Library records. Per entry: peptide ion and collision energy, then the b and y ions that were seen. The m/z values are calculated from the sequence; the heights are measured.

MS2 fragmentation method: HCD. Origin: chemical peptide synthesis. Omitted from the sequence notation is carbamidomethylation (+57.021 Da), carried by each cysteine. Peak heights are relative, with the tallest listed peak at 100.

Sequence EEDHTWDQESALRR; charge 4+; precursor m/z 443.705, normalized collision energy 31
mass=175.119, height=24 "y1"
mass=222.656, height=2 "y3^2"
mass=258.174, height=6 "y4^2"
mass=301.690, height=55 "y5^2"
mass=325.505, height=1 "y8^3"
mass=331.220, height=1 "y2"
mass=366.212, height=58 "y6^2"
mass=430.241, height=100 "y7^2"
mass=466.901, height=6 "y11^3"
mass=487.754, height=99 "y8^2"
mass=505.243, height=6 "y12^3"
mass=511.178, height=2 "b4"
mass=515.341, height=2 "y4"
mass=580.794, height=17 "y9^2"
mass=602.373, height=3 "y5"
mass=612.226, height=1 "b5"
mass=631.318, height=21 "y10^2"
mass=731.416, height=2 "y6"
mass=913.332, height=2 "b7"

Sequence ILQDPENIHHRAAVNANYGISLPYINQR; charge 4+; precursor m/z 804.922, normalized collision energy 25
mass=175.119, height=4 "y1"
mass=227.175, height=6 "b2"
mass=355.234, height=3 "b3"
mass=395.714, height=24 "y6^2"
mass=452.256, height=2 "y7^2"
mass=470.261, height=2 "b4"
mass=530.305, height=5 "y4"
mass=662.356, height=3 "y11^2"
mass=686.349, height=3 "b18^3"
mass=693.368, height=4 "y5"
mass=696.356, height=2 "b6"
mass=705.356, height=3 "b19^3"
mass=712.873, height=3 "b12^2"
mass=772.061, height=4 "b21^3"
mass=790.421, height=100 "y6"
mass=797.926, height=2 "b14^2"
mass=810.399, height=2 "b7"
mass=890.466, height=5 "b16^2"
mass=916.476, height=2 "y24^3"
mass=932.489, height=2 "y17^2"
mass=947.488, height=17 "b17^2"
mass=990.537, height=12 "y8"
mass=997.504, height=15 "y26^3"
mass=1029.019, height=8 "b18^2"
mass=1057.530, height=22 "b19^2"
mass=1114.072, height=6 "b20^2"
mass=1157.588, height=5 "b21^2"

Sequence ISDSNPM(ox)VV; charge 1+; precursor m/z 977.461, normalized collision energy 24
mass=461.243, height=100 "y4"
mass=517.225, height=5 "b5"
mass=575.286, height=4 "y5"
mass=614.278, height=2 "b6"
mass=662.318, height=5 "y6"
mass=761.313, height=12 "b7"
mass=777.345, height=2 "y7"
mass=860.382, height=49 "b8"
mass=864.377, height=1 "y8"

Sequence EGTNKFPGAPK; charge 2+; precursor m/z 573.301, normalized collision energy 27
mass=147.113, height=9 "y1"
mass=187.071, height=3 "b2"
mass=244.166, height=100 "y2"
mass=288.119, height=4 "b3"
mass=315.203, height=5 "y3"
mass=372.224, height=6 "y4"
mass=372.724, height=2 "y7^2"
mass=402.162, height=3 "b4"
mass=429.745, height=9 "y8^2"
mass=451.722, height=2 "b9^2"
mass=469.277, height=59 "y5"
mass=480.269, height=15 "y9^2"
mass=508.780, height=41 "y10^2"
mass=530.257, height=7 "b5"
mass=616.345, height=44 "y6"
mass=677.325, height=16 "b6"
mass=744.440, height=12 "y7"
mass=774.378, height=3 "b7"
mass=831.400, height=2 "b8"
mass=858.483, height=9 "y8"
mass=902.437, height=37 "b9"
mass=959.531, height=2 "y9"
mass=999.489, height=1 "b10"
mass=1016.552, height=2 "y10"

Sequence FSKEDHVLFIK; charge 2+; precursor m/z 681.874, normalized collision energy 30
mass=147.113, height=75 "y1"
mass=235.108, height=16 "b2"
mass=260.197, height=58 "y2"
mass=363.203, height=9 "b3"
mass=372.669, height=11 "b6^2"
mass=407.265, height=47 "y3"
mass=422.203, height=22 "b7^2"
mass=478.745, height=60 "b8^2"
mass=492.245, height=17 "b4"
mass=520.349, height=41 "y4"
mass=552.280, height=50 "b9^2"
mass=564.824, height=100 "y9^2"
mass=607.272, height=27 "b5"
mass=608.340, height=95 "y10^2"
mass=619.418, height=17 "y5"
mass=744.331, height=19 "b6"
mass=756.477, height=36 "y6"
mass=843.400, height=30 "b7"
mass=871.504, height=49 "y7"
mass=956.484, height=56 "b8"
mass=1000.546, height=75 "y8"
mass=1103.552, height=64 "b9"
mass=1128.641, height=22 "y9"
mass=1216.636, height=39 "b10"

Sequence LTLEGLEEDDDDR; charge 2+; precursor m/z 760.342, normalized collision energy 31
mass=175.119, height=40 "y1"
mass=215.139, height=68 "b2"
mass=290.146, height=24 "y2"
mass=405.173, height=16 "y3"
mass=457.266, height=9 "b4"
mass=514.287, height=15 "b5"
mass=520.200, height=11 "y4"
mass=635.227, height=18 "y5"
mass=764.269, height=32 "y6"
mass=893.312, height=56 "y7"
mass=1006.396, height=21 "y8"
mass=1063.417, height=100 "y9"
mass=1192.460, height=42 "y10"
mass=1305.544, height=31 "y11"

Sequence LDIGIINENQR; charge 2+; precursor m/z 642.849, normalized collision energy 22
mass=175.119, height=5 "y1"
mass=229.118, height=10 "b2"
mass=303.178, height=2 "y2"
mass=342.202, height=12 "b3"
mass=399.224, height=35 "b4"
mass=417.220, height=10 "y3"
mass=443.741, height=2 "y7^2"
mass=472.251, height=3 "y8^2"
mass=512.308, height=50 "b5"
mass=528.793, height=64 "y9^2"
mass=546.263, height=9 "y4"
mass=586.307, height=5 "y10^2"
mass=625.392, height=17 "b6"
mass=660.306, height=59 "y5"
mass=739.435, height=4 "b7"
mass=773.390, height=100 "y6"
mass=868.477, height=3 "b8"
mass=886.474, height=15 "y7"
mass=943.496, height=51 "y8"
mass=982.520, height=1 "b9"
mass=1056.580, height=6 "y9"
mass=1110.579, height=1 "b10"
mass=1171.607, height=3 "y10"

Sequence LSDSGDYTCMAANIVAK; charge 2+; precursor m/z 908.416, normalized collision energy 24
mass=147.113, height=23 "y1"
mass=201.123, height=11 "b2"
mass=218.150, height=39 "y2"
mass=316.150, height=9 "b3"
mass=317.218, height=33 "y3"
mass=403.182, height=13 "b4"
mass=430.302, height=18 "y4"
mass=460.204, height=9 "b5"
mass=544.345, height=20 "y5"
mass=575.231, height=25 "b6"
mass=615.382, height=33 "y6"
mass=621.305, height=5 "y11^2"
mass=686.420, height=55 "y7"
mass=738.294, height=21 "b7"
mass=750.845, height=6 "y14^2"
mass=808.358, height=12 "y15^2"
mass=817.460, height=40 "y8"
mass=839.342, height=11 "b8"
mass=851.874, height=21 "y16^2"
mass=977.491, height=81 "y9"
mass=999.372, height=6 "b9"
mass=1078.538, height=100 "y10"
mass=1130.413, height=5 "b10"
mass=1201.450, height=9 "b11"
mass=1241.602, height=47 "y11"
mass=1272.487, height=5 "b12"
mass=1356.629, height=29 "y12"
mass=1386.530, height=7 "b13"
mass=1413.650, height=40 "y13"
mass=1499.614, height=14 "b14"
mass=1500.682, height=14 "y14"
mass=1598.682, height=9 "b15"
mass=1615.709, height=13 "y15"
mass=1669.720, height=6 "b16"